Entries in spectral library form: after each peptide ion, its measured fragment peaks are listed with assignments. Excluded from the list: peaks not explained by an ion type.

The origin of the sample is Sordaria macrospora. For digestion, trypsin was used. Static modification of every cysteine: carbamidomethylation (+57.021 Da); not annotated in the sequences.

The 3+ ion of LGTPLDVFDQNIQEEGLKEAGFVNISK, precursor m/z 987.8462
234.144|383 = y2+,
272.160|159 = b3+,
326.170|1000 = PLD internal,
347.229|151 = y3+,
425.238|338 = PLDV internal,
461.271|360 = y4+,
560.337|148 = y5+,
579.313|222 = b6-H2O+,
678.381|221 = b7-H2O+,
687.333|176 = PLDVFD internal,
764.430|261 = y7+,
835.461|296 = y8+,
964.504|408 = y9+,
1092.606|184 = y10+,
1262.710|151 = y12+,
1520.797|256 = y14+,
2004.030|467 = y18+,
2119.063|149 = y19+
Reliability: secure, 99%

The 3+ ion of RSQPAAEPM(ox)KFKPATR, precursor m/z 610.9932
175.118|85 = y1+,
245.094|60 = PM(ox) internal,
372.199|101 = b3+,
373.190|71 = PM(ox)K internal,
444.256|414 = y4+,
540.287|55 = b5+,
572.351|202 = y5+,
712.374|208 = a7+,
719.417|437 = y6+,
740.368|921 = b7+,
829.432|215 = y15-NH3++,
847.508|201 = y7+,
1027.598|58 = y9-CH4SO+,
1091.595|408 = y9+,
1830.958|1000 = precursor+
Reliability: secure, 99%

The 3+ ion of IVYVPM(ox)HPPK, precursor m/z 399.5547
84.081|88 = K-NH3 immonium,
86.097|1000 = L/I immonium,
110.071|126 = H immonium,
129.102|123 = y1-H2O+,
130.086|42 = y1-NH3+,
136.076|459 = Y immonium,
147.113|59 = y1+,
185.165|380 = a2+,
213.159|96 = b2+,
235.143|555 = VY-CO internal,
244.165|56 = y2+,
245.094|18 = PM(ox) internal,
263.139|207 = VY internal,
323.206|23 = y3-H2O+,
329.685|44 = y6-CH4SO++,
341.218|328 = y3+,
361.686|178 = y6++,
382.153|90 = PM(ox)H internal,
460.268|21 = y4-H2O+,
478.276|51 = y4+,
658.369|235 = y6-CH4SO+,
722.364|500 = y6+,
821.428|30 = y7+
Reliability: secure, 99%

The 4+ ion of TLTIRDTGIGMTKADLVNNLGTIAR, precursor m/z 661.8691
187.144|302 = a2+,
215.139|84 = b2+,
229.094|37 = NN internal,
246.156|39 = y2+,
359.240|58 = y3+,
460.287|101 = y4+,
499.298|78 = y5-H2O+,
517.310|1000 = y5+,
630.396|140 = y6+,
744.435|95 = y7+,
801.440|47 = b7+,
841.458|108 = y8-NH3+,
858.477|282 = b8+,
943.557|50 = a9+,
971.554|162 = b9+,
1008.036|38 = b19++,
1159.618|134 = b11+,
1260.664|77 = b12+,
1574.828|164 = b15+,
1659.911|49 = a16+,
1687.911|119 = b16+,
1901.021|138 = b18+,
1998.042|90 = b19-NH3+
Reliability: secure, 99%